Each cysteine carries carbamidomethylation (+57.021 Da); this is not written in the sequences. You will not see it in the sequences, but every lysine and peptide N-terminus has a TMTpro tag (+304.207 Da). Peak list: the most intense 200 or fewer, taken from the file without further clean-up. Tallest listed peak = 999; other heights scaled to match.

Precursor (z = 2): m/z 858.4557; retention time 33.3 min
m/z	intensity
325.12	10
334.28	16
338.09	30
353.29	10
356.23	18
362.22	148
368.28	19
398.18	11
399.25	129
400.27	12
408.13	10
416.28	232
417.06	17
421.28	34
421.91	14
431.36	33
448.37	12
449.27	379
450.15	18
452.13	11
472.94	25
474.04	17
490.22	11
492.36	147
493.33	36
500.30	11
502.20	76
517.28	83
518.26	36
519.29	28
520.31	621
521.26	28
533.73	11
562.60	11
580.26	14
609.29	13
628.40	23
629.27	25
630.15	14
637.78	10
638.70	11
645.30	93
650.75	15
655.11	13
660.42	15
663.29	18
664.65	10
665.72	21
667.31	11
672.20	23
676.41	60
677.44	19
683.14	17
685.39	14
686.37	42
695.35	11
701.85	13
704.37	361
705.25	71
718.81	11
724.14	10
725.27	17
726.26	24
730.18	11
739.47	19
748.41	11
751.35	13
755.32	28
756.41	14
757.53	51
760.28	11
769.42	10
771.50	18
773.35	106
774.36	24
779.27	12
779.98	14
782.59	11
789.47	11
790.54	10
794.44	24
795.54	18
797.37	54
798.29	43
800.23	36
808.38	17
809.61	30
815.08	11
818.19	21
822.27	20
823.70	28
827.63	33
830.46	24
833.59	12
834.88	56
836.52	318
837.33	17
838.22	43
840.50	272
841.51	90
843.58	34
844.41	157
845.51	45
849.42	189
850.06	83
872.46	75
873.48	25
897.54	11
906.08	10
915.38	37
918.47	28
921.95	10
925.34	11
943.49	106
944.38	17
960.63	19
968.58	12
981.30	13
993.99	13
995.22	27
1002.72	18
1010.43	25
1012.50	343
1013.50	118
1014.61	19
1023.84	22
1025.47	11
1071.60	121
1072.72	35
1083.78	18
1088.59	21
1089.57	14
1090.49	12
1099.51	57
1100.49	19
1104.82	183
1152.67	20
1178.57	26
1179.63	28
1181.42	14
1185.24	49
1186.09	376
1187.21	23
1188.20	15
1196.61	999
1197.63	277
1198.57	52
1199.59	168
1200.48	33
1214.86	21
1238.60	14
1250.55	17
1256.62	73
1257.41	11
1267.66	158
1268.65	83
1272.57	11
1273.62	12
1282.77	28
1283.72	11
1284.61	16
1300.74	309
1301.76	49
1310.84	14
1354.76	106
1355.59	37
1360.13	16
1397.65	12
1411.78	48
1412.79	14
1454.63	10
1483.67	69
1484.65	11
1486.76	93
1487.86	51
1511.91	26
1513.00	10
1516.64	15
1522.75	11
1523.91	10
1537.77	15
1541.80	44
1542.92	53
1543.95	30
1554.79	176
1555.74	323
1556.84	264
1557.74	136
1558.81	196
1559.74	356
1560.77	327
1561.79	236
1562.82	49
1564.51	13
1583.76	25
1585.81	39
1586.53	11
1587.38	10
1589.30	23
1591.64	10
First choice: GSAPSPAAQQTPGSR (confident, 99%)
Modifications: only the fixed ones | Calculated mass: 1714.8923 Da | Explained intensity: 52% | Bond coverage: 12 of 14 | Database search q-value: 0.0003 | Organism: Rattus norvegicus | Measured neutral mass: 1714.897 Da | Stretches of unproven order: P12-S14
Fragment annotation: y12 (1196.61), b3 (520.31), b2 (449.27), b5 (704.37), y10 (1012.50), b11 (1300.74), y12 isotope (1197.63), y4 (416.28), precursor-18^2 (849.42), b10 (1199.59), y13 (1267.66), y8 (844.41), b1 (362.22), a3 (492.36), y4-17 (399.25), b9 (1071.60), y10 isotope (1013.50), y14 (1354.76), y7 (773.35), b8 (943.49), y6 (645.30), y13 isotope (1268.65), y5 (517.28), b3-18 (502.20), b7 (872.46), b5 isotope (705.25), a5 (676.41), y11 (1099.51), b11 isotope (1301.76), y8 isotope (845.51), b14 (1541.80), b5-18 (686.37), y9 (915.38), y14 isotope (1355.59), y5 isotope (518.26), b9 isotope (1072.72), a2 (421.28), b2-18 (431.36), b10 isotope (1200.48), y7-18 (755.32), b3 isotope (521.26), y12-17 (1179.63), b11-18 (1282.77), y12-18 (1178.57), b7 isotope (873.48), y7 isotope (774.36), y6-17 (628.40), y11 isotope (1100.49), b2 isotope (450.15), b8 isotope (944.38), y4-17 isotope (400.27), b11-18 isotope (1283.72)

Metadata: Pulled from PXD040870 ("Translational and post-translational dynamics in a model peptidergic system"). The sample is from Rattus norvegicus. Conditions of this sample: strain: Sprague Dawley; material: supraoptic nucleus (neuronal cell bodies); group: treatments mixed within TMT plex: control and 48 h water deprivation; fraction: 12. The proteins were cleaved with trypsin. Mass spectrometer: Orbitrap Fusion Lumos. Fragmentation method: CID. Fragment m/z values are accurate only to about 0.5.